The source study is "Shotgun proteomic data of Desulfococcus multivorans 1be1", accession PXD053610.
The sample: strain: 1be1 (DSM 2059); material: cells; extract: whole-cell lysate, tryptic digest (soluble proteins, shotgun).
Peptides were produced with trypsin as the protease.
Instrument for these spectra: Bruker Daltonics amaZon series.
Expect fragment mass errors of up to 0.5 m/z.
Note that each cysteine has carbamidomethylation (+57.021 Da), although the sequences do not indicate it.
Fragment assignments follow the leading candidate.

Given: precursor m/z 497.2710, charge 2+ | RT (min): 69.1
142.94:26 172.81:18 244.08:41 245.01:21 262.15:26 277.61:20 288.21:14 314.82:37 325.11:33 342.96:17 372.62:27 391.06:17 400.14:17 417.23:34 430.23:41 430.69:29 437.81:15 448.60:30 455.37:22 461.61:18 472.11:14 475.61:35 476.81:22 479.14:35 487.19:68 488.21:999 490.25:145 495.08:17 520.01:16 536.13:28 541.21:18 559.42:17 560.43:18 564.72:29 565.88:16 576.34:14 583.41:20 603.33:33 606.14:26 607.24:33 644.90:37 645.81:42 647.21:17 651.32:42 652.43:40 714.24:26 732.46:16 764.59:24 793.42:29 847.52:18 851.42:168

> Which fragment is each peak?
- 142.94: b2
- 244.08: y2-H2O
- 262.15: y2
- 325.11: b4-H2O
- 487.19: y4-NH3
- 488.21: parent-H2O++
- 490.25: b5
- 603.33: b6
- 651.32: y5
- 851.42: y7

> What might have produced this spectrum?
* AASLFLEDK	99%